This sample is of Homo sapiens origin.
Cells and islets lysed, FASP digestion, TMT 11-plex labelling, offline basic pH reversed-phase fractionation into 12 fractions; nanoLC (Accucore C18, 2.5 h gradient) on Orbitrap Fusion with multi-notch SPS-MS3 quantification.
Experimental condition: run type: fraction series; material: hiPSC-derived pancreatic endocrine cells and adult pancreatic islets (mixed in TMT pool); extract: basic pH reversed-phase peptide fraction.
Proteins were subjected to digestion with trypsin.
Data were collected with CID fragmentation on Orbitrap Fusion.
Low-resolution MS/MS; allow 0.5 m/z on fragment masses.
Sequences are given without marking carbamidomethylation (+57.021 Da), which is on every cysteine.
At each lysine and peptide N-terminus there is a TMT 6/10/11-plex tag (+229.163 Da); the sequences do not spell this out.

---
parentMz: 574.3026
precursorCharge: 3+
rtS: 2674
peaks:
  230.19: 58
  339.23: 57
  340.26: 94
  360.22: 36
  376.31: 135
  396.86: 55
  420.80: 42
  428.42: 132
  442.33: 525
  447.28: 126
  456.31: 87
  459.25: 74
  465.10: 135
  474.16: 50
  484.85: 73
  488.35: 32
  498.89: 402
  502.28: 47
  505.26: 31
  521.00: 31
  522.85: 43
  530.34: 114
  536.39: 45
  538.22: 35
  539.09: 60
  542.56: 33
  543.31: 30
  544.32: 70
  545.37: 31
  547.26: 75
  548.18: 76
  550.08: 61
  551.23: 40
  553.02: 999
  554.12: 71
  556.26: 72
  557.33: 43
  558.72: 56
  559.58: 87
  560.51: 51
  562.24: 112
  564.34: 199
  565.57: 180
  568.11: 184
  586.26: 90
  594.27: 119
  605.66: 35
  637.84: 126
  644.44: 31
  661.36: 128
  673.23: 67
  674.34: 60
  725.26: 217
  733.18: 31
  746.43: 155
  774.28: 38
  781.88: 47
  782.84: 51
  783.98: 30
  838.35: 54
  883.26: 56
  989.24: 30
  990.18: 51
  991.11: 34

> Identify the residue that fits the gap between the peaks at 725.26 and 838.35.
A residue mass of 113.08, that of leucine or isoleucine (L/I), matches the observed gap of 113.09.

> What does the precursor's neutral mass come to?
Result 1719.886 Da; calc: (m/z − 1.00728) × 3.

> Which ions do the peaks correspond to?
y1 +K 376.31
y2 +A 447.28
y3 +M[Oxidation] 594.27
y4 +M 725.26
y5 +L 838.35
y6^2 +H 488.35
y9^2 +GEC 661.36
b4 586.26
b5 +C 746.43
b6 +H 883.26
b6^2 442.33
b7^2 +L 498.89
b8^2 +M 564.34
b9^2 +M[Oxidation] 637.84
b10^2 +A 673.23

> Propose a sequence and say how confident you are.
  GLGECHLMM[Oxidation]AK (confidence 98%)

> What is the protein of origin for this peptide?
Superkiller complex protein 3 (SKIC3, Q6PGP7), residues 671 to 681.